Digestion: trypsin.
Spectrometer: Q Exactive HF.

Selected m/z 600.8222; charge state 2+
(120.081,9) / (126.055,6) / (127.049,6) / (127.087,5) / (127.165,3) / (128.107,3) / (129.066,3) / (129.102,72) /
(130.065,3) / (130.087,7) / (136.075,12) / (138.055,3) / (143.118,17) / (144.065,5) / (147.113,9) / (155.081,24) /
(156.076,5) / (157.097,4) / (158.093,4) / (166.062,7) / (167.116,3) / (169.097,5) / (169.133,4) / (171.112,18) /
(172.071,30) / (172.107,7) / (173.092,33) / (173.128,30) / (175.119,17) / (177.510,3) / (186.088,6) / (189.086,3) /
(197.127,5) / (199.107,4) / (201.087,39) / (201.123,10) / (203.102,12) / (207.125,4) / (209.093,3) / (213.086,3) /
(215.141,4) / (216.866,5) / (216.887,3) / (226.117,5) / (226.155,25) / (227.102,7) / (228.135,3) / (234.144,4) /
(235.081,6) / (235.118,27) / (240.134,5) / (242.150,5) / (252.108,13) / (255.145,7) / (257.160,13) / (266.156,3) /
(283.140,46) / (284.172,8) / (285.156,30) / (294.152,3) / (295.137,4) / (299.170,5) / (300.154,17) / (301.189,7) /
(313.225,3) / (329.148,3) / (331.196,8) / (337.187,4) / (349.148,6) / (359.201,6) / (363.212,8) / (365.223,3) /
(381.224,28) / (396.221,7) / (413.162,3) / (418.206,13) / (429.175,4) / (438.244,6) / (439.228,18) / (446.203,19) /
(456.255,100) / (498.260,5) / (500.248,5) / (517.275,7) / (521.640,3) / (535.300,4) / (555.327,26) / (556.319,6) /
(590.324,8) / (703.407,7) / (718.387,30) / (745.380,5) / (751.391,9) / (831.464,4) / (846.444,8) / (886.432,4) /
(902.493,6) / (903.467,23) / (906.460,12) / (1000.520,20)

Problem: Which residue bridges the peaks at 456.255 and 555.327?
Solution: A gap of 99.072 fits valine (V), residue mass 99.068.

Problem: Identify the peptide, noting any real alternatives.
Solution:
- LGERVVENER (strong, 90%)

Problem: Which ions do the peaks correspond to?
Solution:
b4 456.255
b5 555.327
b4-17 439.228
b2 171.112
y1 175.119
a2 143.118
b3 300.154
y3 418.206
b4-18 438.244
y6 745.380
y1-17 158.093

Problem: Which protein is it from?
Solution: Uncharacterized protein (ALT_6522, A0AAN4TC31, Aspergillus lentulus), residues 432 to 441; it is shared, with other genes numbering 2.